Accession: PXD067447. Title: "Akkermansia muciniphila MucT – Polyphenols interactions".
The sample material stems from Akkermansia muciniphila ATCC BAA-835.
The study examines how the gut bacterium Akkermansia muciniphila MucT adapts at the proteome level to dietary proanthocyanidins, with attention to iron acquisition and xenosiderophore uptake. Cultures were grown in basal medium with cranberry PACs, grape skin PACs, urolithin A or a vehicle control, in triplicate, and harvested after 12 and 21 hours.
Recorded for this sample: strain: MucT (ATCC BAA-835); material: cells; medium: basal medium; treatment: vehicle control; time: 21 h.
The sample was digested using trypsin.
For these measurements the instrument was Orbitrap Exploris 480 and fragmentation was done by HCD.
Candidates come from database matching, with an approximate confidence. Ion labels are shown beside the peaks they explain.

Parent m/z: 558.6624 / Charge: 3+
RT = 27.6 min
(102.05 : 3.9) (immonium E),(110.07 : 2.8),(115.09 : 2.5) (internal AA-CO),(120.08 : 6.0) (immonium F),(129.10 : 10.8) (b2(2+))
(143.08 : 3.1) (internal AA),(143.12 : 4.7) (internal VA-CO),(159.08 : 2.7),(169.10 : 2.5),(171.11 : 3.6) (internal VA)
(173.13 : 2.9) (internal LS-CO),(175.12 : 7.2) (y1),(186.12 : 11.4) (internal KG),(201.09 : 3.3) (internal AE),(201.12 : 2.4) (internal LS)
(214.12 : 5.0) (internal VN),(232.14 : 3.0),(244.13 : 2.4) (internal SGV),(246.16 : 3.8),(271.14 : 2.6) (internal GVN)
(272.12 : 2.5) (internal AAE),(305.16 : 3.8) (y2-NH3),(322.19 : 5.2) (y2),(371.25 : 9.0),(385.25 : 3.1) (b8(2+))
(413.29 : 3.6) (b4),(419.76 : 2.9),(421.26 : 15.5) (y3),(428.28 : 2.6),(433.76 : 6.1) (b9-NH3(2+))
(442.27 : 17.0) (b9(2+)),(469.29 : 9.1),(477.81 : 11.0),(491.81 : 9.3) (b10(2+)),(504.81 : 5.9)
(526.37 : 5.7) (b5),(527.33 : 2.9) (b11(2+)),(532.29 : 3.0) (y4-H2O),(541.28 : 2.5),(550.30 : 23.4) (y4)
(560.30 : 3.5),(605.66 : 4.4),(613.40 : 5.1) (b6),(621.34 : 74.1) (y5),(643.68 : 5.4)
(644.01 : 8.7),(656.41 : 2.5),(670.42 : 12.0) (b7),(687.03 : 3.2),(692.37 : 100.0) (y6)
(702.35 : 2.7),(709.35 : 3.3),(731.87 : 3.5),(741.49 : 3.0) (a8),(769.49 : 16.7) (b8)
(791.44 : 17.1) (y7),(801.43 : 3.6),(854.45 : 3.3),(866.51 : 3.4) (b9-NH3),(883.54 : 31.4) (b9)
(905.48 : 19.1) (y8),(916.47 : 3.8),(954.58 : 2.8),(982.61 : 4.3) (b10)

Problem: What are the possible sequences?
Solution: KKGVLSGVNVAAEVFR
Chance of being right: 0.99

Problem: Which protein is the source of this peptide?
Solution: Probable nicotinate-nucleotide pyrophosphorylase [carboxylating] (Amuc_1263, B2URK3), residues 47 to 62.

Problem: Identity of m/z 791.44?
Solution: m/z 791.44 is identified as y7, representing the last 7 residues (VAAEVFR), charge 1+.

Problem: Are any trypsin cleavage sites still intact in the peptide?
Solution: It contains 2, located after K1 and K2.

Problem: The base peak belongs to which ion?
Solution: m/z 692.37, ion y6, the last 6 residues (AAEVFR), charge 1+.